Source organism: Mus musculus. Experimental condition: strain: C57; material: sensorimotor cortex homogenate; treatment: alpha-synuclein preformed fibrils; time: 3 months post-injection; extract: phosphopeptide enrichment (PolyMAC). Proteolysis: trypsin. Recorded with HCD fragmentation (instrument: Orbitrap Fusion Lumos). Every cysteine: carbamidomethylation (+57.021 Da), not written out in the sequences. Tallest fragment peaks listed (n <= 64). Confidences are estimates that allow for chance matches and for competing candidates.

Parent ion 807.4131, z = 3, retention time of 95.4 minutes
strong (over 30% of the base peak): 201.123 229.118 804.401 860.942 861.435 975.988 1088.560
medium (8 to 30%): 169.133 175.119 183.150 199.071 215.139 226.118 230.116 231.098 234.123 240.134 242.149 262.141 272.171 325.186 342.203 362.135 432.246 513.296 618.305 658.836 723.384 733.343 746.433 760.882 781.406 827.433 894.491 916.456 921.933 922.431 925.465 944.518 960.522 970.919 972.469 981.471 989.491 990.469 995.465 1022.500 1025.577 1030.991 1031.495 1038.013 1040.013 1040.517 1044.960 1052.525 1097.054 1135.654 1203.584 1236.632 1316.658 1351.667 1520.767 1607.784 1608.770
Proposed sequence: DLLQTELSGFLDVQKDADAVDK - firm, 99%
Modified residues: none
Theoretical neutral mass: 2419.2118 Da
Precursor mass error: +2.3 ppm
Measured neutral mass: 2419.217 Da
What each peak is: 201.123 = a2, 229.118 = b2, 861.435 = y8, 804.401 = y15^2, 975.988 = y18^2, 1088.560 = y10, 860.942 = y16^2, 1203.584 = y11, 242.149 = internal LQ, 925.465 = y17^2, 760.882 = y14^2, 262.141 = y2, 432.246 = y4, 1031.495 = y19-17^2, 989.491 = y9, 1040.517 = y19^2 M+1, 733.343 = y7, 1316.658 = y12, 342.203 = b3, 231.098 = internal TE, 658.836 = y12^2, 618.305 = y6, 972.469 = y9-17, 916.456 = y17-18^2, 1607.784 = y15, 1040.013 = y19^2, 1520.767 = y14